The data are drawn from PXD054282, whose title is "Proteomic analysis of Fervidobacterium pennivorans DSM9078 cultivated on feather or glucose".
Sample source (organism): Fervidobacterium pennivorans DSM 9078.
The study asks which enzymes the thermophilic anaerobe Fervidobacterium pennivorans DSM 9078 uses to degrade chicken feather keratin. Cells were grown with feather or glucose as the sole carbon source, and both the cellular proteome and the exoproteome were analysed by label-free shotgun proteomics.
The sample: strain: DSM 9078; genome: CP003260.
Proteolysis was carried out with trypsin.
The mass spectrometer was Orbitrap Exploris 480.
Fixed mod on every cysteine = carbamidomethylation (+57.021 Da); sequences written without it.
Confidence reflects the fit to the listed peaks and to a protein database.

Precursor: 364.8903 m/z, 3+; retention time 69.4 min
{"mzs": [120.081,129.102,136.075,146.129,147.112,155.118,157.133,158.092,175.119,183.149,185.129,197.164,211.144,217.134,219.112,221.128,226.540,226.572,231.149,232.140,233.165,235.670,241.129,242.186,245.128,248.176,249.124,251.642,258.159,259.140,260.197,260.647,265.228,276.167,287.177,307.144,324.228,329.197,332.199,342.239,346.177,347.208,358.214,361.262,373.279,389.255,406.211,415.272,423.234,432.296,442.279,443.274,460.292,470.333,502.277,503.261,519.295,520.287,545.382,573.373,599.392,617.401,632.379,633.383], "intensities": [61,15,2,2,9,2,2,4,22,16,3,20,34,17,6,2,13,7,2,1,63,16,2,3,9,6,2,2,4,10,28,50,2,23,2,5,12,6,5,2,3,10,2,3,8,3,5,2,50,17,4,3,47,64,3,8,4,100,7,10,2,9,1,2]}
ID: KFALLPFTR (prob. 0.99)
Precursor mass error: -0.1 ppm; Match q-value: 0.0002; Source protein: phosphoribosylamine--glycine ligase (Ferpe_1968, H9UES3); Position in protein: 201-209; Protein's organism: Fervidobacterium pennivorans; Measured neutral mass: 1091.649 Da; Order not shown by the fragments: K1-F2, F7-T8
Peak identities:
y_4	520.29
immonium F	120.08
y_3	423.23
y_4++	260.65
b_4	460.29
int. LP	211.14
b_2	276.17
y_1	175.12
int. PF-CO	217.13
a_4	432.30
int. LP-CO	183.15
int. LLP	324.23
b_5	573.37
b_3	347.21
int. PF	245.13
y_4-NH3	503.26
a_5	545.38
int. FA	219.11
b_3-H2O	329.20
a_2	248.18
int. FAL	332.20
y_3-NH3	406.21
b_2-H2O	258.16
y_1-NH3	158.09
b_4-H2O	442.28
int. AL	185.13
int. PFT	346.18
y_4-H2O	502.28
int. FT-CO	221.13
y_4-H2O++	251.64
int. AL-CO	157.13
int. LPF	358.21
int. FT	249.12